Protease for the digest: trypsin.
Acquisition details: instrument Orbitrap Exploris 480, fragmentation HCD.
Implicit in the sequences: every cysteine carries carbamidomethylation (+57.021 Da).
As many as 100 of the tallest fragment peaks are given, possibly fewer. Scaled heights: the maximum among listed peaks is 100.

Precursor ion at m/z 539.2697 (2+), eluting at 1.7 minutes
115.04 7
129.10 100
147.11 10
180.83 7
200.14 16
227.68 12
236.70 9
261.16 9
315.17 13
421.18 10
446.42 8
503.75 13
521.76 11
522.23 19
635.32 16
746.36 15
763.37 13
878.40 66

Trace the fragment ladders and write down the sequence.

Given a precursor m/z of 539.2697 and a charge of 2+, the neutral mass equals 1076.525 Da.

y series | from C-terminus | start H2O + H+ (19.018):
y1 147.11: +128.09 = K
y2 261.16: +114.05 = N
y3 421.18: +160.02 = C(+57.02)
y4 522.23: +101.05 = T
y5 635.32: +113.09 = L/I
y6 763.37: +128.05 = Q
y7 878.40: +115.03 = D
Remainder from the last y ion to MH+: 199.13 = maybe A + K; order not shown

b ladder (N-terminus first), start = proton (1.007):
b2 200.14: +199.13 = maybe A + K; order not shown
b3 315.17: +115.03 = D

Sequence with mass gaps: (199.13 Da)DQLTCNK. L is written for L/I.

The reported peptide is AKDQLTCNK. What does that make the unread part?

Gap 199.13 -> AK (199.132)
The peptide's calculated mass is 1076.528 Da.

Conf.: 99%
Identified fragments: y1-18 at 129.10, y1 at 147.11, b2 at 200.14, y2 at 261.16, b3 at 315.17, y3 at 421.18, y8^2 at 503.75, y4 at 522.23, y5 at 635.32, y6 at 763.37, y7 at 878.40